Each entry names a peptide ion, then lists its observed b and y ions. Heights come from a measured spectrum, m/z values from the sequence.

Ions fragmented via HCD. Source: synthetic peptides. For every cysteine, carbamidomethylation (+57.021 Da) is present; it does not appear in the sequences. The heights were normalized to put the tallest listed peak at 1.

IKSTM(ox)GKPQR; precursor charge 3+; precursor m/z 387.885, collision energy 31
175.119 0.19 y_1,
200.619 0.07 y_3^2+,
242.186 0.05 b_2,
293.177 0.05 y_5^2+,
303.178 0.04 y_2,
366.695 0.25 y_6^2+,
400.230 0.88 y_3,
417.219 0.18 y_7^2+,
460.735 0.88 y_8^2+,
524.782 1.00 y_9^2+,
528.325 0.06 y_4,
585.347 0.38 y_5,
732.382 0.09 y_6,
833.430 0.05 y_7,
920.462 0.07 y_8

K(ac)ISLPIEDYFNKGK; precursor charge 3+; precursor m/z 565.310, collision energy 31
147.113 0.03 y_1,
204.134 0.06 y_2,
284.197 0.17 b_2,
291.186 0.05 b_5^2+,
332.229 0.06 y_3,
371.229 0.12 b_3,
378.706 0.07 y_6^2+,
436.219 0.04 y_7^2+,
446.272 0.10 y_4,
484.313 0.22 b_4,
500.740 0.03 y_8^2+,
557.282 0.02 y_9^2+,
581.366 0.09 b_5,
593.341 0.16 y_5,
605.809 1.00 y_10^2+,
662.351 0.08 y_11^2+,
694.450 0.04 b_6,
705.867 0.15 y_12^2+,
756.404 0.13 y_6,
762.409 0.04 y_13^2+,
871.431 0.21 y_7,
938.519 0.03 b_8,
1000.473 0.32 y_8,
1113.557 0.09 y_9,
1210.610 0.18 y_10

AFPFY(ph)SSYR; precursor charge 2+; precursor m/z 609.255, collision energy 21
219.113 0.03 b_2,
500.202 1.00 y_7^2+,
573.736 0.02 y_8^2+,
902.344 0.01 y_6,
999.397 0.09 y_7

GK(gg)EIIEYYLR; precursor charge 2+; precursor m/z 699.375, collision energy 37
175.119 0.29 y_1,
288.203 0.09 y_2,
300.167 0.19 b_2,
372.190 0.13 y_5^2+,
429.209 0.28 b_3,
451.266 0.15 y_3,
485.274 0.11 y_7^2+,
542.293 0.08 b_4,
614.330 0.46 y_4,
655.377 0.02 b_5,
743.372 0.54 y_5,
856.456 0.84 y_6,
969.540 0.68 y_7,
1098.583 1.00 y_8

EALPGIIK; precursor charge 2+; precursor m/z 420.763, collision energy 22
147.113 0.05 y_1,
201.087 0.09 b_2,
260.197 0.09 y_2,
264.181 0.63 y_5^2+,
314.171 0.02 b_3,
320.723 0.09 y_6^2+,
430.302 0.13 y_4,
527.355 1.00 y_5,
640.439 0.11 y_6,
711.476 0.02 y_7

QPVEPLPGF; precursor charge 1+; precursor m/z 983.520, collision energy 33
223.108 0.02 y_2,
226.119 0.04 b_2,
320.160 1.00 y_3,
325.187 0.09 b_3,
433.245 0.04 y_4,
454.230 0.09 b_4,
530.297 0.15 y_5,
551.282 0.04 b_5,
659.340 0.03 y_6,
664.366 0.12 b_6,
818.441 0.03 b_8

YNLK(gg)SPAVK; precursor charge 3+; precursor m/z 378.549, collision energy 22
147.113 0.23 y_1,
207.639 0.40 y_4^2+,
246.181 0.17 y_2,
251.155 0.10 y_5^2+,
278.114 0.61 b_2,
317.171 0.24 b_4^2+,
317.218 0.17 y_3,
360.687 0.10 b_5^2+,
372.224 0.17 y_6^2+,
391.198 0.22 b_3,
414.271 1.00 y_4,
428.766 0.58 y_7^2+,
444.732 0.03 b_7^2+,
485.788 0.17 y_8^2+,
501.303 0.97 y_5,
633.336 0.06 b_4,
720.367 0.04 b_5,
743.441 0.13 y_6,
888.457 0.02 b_7

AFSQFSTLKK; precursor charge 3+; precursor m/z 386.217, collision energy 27
147.113 0.19 y_1,
219.113 0.30 b_2,
245.173 0.01 y_4^2+,
275.208 0.22 y_2,
288.689 0.02 y_5^2+,
306.145 0.02 b_3,
362.224 0.06 y_6^2+,
388.292 0.11 y_3,
426.253 0.09 y_7^2+,
469.769 0.78 y_8^2+,
489.340 0.19 y_4,
543.303 0.20 y_9^2+,
576.372 0.45 y_5,
723.440 1.00 y_6,
851.499 0.07 y_7,
938.531 0.07 y_8

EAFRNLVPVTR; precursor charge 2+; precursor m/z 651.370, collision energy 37
175.119 1.00 y_1,
201.087 0.16 b_2,
276.167 0.10 y_2,
348.155 0.02 b_3,
366.195 0.07 b_6^2+,
375.235 0.05 y_3,
415.730 0.03 b_7^2+,
464.256 0.02 b_8^2+,
472.288 0.91 y_4,
477.796 0.05 y_8^2+,
504.257 0.16 b_4,
551.330 0.07 y_9^2+,
571.356 0.38 y_5,
586.849 0.36 y_10^2+,
618.299 0.13 b_5,
684.440 0.29 y_6,
731.383 0.33 b_6,
798.483 0.54 y_7,
830.452 0.73 b_7,
1026.573 0.13 b_9,
1127.621 0.11 b_10

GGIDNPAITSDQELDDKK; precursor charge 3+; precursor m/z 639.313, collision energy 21
115.050 0.01 b_2,
228.134 0.11 b_3,
275.208 0.03 y_2,
343.161 0.10 b_4,
457.204 0.06 b_5,
589.780 0.05 y_10^2+,
646.322 0.04 y_11^2+,
681.841 0.04 y_12^2+,
730.367 0.77 y_13^2+,
738.378 0.01 b_8,
787.389 0.32 y_14^2+,
844.902 1.00 y_15^2+,
901.444 0.07 y_16^2+,
1178.554 0.02 y_10

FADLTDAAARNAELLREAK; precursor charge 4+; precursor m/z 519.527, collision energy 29
147.113 0.04 y_1,
218.150 0.13 y_2,
219.113 0.37 b_2,
334.140 0.22 b_3,
365.235 0.04 y_6^2+,
447.224 0.01 b_4,
471.604 0.10 y_13^3+,
503.294 0.01 y_4,
509.946 0.08 y_14^3+,
543.629 0.47 y_15^3+,
581.323 0.30 y_16^3+,
600.346 0.02 y_10^2+,
616.378 0.04 y_5,
619.666 1.00 y_17^3+,
635.865 0.09 y_11^2+,
643.345 0.49 y_18^3+,
671.383 0.18 y_12^2+,
706.902 0.34 y_13^2+,
729.462 0.05 y_6,
764.416 0.51 y_14^2+,
814.939 0.89 y_15^2+,
858.504 0.02 y_7,
864.955 0.02 b_16^2+,
871.481 0.07 y_16^2+,
928.995 0.03 y_17^2+,
929.476 0.03 b_17^2+

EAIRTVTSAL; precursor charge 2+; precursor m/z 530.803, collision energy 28
132.102 0.66 y_1,
201.087 0.07 b_2,
203.139 0.38 y_2,
290.171 0.08 y_3,
335.698 0.02 b_6^2+,
386.222 0.02 b_7^2+,
391.219 0.05 y_4,
429.738 0.06 b_8^2+,
465.256 0.02 b_9^2+,
470.272 0.04 b_4,
571.320 0.04 b_5,
670.388 0.24 b_6,
747.436 0.08 y_7,
771.436 0.37 b_7,
858.468 0.64 b_8,
860.520 0.11 y_8,
929.505 1.00 b_9

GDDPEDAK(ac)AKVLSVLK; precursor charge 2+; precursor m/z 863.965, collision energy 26
147.113 0.05 y_1,
260.197 0.10 y_2,
288.083 0.02 b_3,
359.265 0.02 y_3,
385.135 0.02 b_4,
446.297 0.06 y_4,
514.178 0.02 b_5,
549.866 0.04 y_10^2+,
559.381 0.05 y_5,
607.379 0.05 y_11^2+,
629.205 0.05 b_6,
641.320 0.01 b_12^2+,
658.450 0.05 y_6,
671.901 0.01 y_12^2+,
684.836 0.02 b_13^2+,
700.242 0.05 b_7,
720.427 1.00 y_13^2+,
734.370 0.02 b_14^2+,
777.940 0.32 y_14^2+,
786.545 0.05 y_7,
790.912 0.02 b_15^2+,
835.454 0.01 y_15^2+,
857.582 0.10 y_8,
870.348 0.05 b_8,
941.385 0.04 b_9,
1027.687 0.08 y_9,
1098.724 0.08 y_10,
1168.548 0.04 b_11,
1213.751 0.06 y_11,
1281.632 0.04 b_12,
1342.794 0.02 y_12,
1368.664 0.02 b_13,
1439.847 0.01 y_13,
1467.733 0.04 b_14,
1580.817 0.03 b_15

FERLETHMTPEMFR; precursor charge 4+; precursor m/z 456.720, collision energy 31
161.597 0.01 y_2^2+,
175.119 0.36 y_1,
217.113 0.01 b_3^2+,
277.118 0.02 b_2,
305.156 0.13 b_7^3+,
322.187 0.77 y_2,
340.165 0.19 y_5^2+,
382.518 0.12 b_9^3+,
414.869 0.02 b_10^3+,
433.219 0.01 b_3,
453.228 1.00 y_3,
457.230 0.86 b_7^2+,
522.750 0.38 b_8^2+,
546.303 0.04 b_4,
559.601 0.02 y_13^3+,
573.274 0.74 b_9^2+,
582.270 0.25 y_4,
621.800 0.06 b_10^2+,
675.346 0.12 b_5,
679.323 0.36 y_5,
686.322 0.11 b_11^2+,
776.394 0.25 b_6,
780.371 0.02 y_6,
913.453 0.18 b_7,
1044.493 0.05 b_8,
1145.541 0.04 b_9